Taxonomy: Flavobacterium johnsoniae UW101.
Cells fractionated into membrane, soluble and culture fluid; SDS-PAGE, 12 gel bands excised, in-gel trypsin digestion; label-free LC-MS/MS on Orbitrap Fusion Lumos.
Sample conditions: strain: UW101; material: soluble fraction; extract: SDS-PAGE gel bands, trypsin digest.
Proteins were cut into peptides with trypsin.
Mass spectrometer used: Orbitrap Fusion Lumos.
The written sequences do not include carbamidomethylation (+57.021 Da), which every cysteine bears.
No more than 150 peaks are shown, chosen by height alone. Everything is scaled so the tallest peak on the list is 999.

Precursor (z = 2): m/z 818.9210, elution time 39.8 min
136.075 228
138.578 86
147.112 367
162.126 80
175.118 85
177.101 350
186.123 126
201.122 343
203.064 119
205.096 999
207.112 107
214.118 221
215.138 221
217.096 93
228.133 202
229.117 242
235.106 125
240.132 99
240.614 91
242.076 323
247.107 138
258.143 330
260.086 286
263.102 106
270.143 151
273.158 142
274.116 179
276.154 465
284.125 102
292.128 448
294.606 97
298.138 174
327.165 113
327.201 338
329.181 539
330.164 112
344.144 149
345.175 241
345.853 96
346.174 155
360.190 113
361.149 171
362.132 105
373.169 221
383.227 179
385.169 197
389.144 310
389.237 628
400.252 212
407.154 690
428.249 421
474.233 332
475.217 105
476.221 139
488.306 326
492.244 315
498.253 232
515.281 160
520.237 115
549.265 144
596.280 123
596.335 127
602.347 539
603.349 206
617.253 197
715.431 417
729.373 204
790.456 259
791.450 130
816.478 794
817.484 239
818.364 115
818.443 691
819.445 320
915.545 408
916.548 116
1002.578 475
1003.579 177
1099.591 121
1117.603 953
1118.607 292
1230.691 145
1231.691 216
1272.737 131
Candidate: FGSDLDSVTLNVIEK
Reliability: 99%
Next best: none close
Calculated monoisotopic mass: 1635.8356 Da
Explained intensity: 68%
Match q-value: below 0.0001
Protein: ATP synthase subunit alpha (atpA, A5FL34)
Location: 423-437
Protein's organism: Flavobacterium johnsoniae
Precursor neutral mass: 1635.827 Da
Order taken from the database: F1-G2
Fragment annotation:
147.112 → y(1)+
276.154 → y(2)+
389.237 → y(3)+
488.306 → y(4)+
602.347 → y(5)+
715.431 → y(6)+
816.478 → y(7)+
915.545 → y(8)+
1002.578 → y(9)+
1117.603 → y(10)+
1230.691 → y(11)+
205.096 → b(2)+
292.128 → b(3)+
407.154 → b(4)+
520.237 → b(5)+
258.143 → y(2)-H2O+
1099.591 → y(10)-H2O+
274.116 → b(3)-H2O+
389.144 → b(4)-H2O+
617.253 → b(6)-H2O+
177.101 → a(2)+
492.244 → a(5)+
186.123 → internal NV-CO
201.122 → internal VT
203.064 → internal SD
214.118 → internal NV
215.138 → internal TL
228.133 → internal LN
229.117 → internal DL
242.076 → internal GSD-H2O
260.086 → internal GSD
327.201 → internal LNV
329.181 → internal TLN
344.144 → internal DLD
373.169 → internal GSDL
428.249 → internal VTLN
603.349 → y(5)+ M+1
817.484 → y(7)+ M+1
916.548 → y(8)+ M+1
1003.579 → y(9)+ M+1
1118.607 → y(10)+ M+1
1231.691 → y(11)+ M+1